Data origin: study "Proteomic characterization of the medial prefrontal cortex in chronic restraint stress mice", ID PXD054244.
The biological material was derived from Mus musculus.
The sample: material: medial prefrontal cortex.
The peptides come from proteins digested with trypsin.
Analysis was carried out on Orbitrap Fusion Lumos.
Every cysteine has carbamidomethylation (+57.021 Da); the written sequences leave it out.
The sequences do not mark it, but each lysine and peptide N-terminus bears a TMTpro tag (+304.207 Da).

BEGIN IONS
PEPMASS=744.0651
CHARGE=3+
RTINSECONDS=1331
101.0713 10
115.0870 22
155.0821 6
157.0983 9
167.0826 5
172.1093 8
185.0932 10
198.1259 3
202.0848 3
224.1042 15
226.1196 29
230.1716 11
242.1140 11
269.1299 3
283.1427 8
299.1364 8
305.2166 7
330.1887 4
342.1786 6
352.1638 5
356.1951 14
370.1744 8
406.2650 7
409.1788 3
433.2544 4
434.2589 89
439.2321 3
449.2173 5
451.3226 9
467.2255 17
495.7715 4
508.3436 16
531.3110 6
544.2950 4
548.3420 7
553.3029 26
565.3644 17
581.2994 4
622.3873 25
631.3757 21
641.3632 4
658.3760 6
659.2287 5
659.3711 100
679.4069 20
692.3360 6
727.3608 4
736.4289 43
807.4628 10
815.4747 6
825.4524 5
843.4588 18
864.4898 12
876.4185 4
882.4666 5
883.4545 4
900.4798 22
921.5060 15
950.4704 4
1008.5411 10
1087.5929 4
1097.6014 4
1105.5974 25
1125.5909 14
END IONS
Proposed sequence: EPQPSGPQPSGGAGGGGGK (secure)
Elemental formula: C82[13C]14H154N24[15N]4O32; Calculated monoisotopic mass: 2229.1635 Da; Precursor error: +4.5 ppm; Cleavages seen: 16 of 18; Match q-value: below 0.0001; Taxon: Mus musculus; Stretches of unproven order: P4-S5, P7-Q8
Explained peaks: 451.3226: y1, 508.3436: y2, 565.3644: y3, 622.3873: y4, 679.4069: y5, 736.4289: y6, 807.4628: y7, 864.4898: y8, 921.5060: y9, 1008.5411: y10, 1105.5974: y11, 553.3029: y11++, 434.2589: b1, 531.3110: b2, 659.3711: b3, 843.4588: b5, 900.4798: b6, 1125.5909: b8, 548.3420: y3-NH3, 495.7715: y10-H2O++, 1087.5929: y11-H2O, 544.2950: y11-H2O++, 641.3632: b3-H2O, 825.4524: b5-H2O, 882.4666: b6-H2O, 883.4545: b6-NH3, 406.2650: a1, 631.3757: a3, 1097.6014: a8, 155.0821: internal GP, 157.0983: internal PS-CO, 167.0826: internal PS-H2O, 185.0932: internal PS, 198.1259: internal PQ-CO, 202.0848: internal SGG, 224.1042: internal PSG-H2O, 226.1196: internal PQ, 242.1140: internal PSG, 283.1427: internal GPQ, 299.1364: internal PSGG, 370.1744: internal QPSG, 467.2255: internal PQPSG, 101.0713: imm(Q), 305.2166: tag ion